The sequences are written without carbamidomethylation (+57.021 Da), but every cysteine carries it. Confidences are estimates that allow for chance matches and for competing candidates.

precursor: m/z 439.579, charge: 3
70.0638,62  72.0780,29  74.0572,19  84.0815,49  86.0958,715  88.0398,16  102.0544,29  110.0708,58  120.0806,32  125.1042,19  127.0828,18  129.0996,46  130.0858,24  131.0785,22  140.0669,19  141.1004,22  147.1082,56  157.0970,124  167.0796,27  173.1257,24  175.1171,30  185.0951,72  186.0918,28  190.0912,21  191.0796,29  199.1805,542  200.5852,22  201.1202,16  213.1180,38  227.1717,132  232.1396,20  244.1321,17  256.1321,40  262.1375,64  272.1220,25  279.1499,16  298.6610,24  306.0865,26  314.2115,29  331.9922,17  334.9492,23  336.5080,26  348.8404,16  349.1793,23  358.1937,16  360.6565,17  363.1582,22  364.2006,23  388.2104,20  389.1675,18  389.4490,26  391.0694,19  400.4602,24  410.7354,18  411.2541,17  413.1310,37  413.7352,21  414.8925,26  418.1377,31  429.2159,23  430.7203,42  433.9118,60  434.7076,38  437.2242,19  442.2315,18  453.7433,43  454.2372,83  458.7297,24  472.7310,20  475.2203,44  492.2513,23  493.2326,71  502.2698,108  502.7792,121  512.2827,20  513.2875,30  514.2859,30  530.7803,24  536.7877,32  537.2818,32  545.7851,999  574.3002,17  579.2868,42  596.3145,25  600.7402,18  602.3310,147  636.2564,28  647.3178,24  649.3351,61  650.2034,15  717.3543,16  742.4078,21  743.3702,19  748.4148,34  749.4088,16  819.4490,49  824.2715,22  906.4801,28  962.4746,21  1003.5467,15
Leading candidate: LISPSAVHHIDK
Probability: 90%
Modified residues: none
Chemical formula: C59H97N17O17
Theoretical neutral mass: 1315.7248 Da
Intensity explained: 62%
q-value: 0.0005
Neutral mass: 1315.715 Da
Order not shown by the fragments: H9-I10, D11-K12
Assignments: imm. P at 70.0638 | imm. V at 72.0780 | imm. K-NH3 at 84.0815 | imm. L/I at 86.0958 | imm. D at 88.0398 | imm. H at 110.0708 | y1-NH3 at 130.0858 | a2 at 199.1805 | b2 at 227.1717 | y2-H2O at 244.1321 | y2 at 262.1375 | int SPS at 272.1220 | b3 at 314.2115 | y3-NH3 at 358.1937 | int HHI at 388.2104 | b4 at 411.2541 | precursor-NH3³⁺ at 433.9118 | y8²⁺ at 453.7433 | y9²⁺ at 502.2698 | y4 at 512.2827 | y10-H2O²⁺ at 536.7877 | y10-NH3²⁺ at 537.2818 | y10²⁺ at 545.7851 | y11²⁺ at 602.3310 | y5 at 649.3351 | y6 at 748.4148 | y7 at 819.4490 | y8 at 906.4801 | y9 at 1003.5467

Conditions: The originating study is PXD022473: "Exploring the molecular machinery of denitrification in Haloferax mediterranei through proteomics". The sample derives from Haloferax mediterranei ATCC 33500. Conditions of this sample: strain: R-4 (ATCC 33500); material: membrane fraction (detergent micelles); genotype: wild type; treatment: anaerobic with 50 mM nitrate (denitrifying); time: 6 days anaerobic incubation; medium: 20% salt water with 0.5% yeast extract; extract: Triton X-100 solubilised membrane proteins; method: reversed-phase peptide LC, positive ESI QTOF, Auto MS/MS. Digestion enzyme: trypsin. MS/MS fragmentation: CID.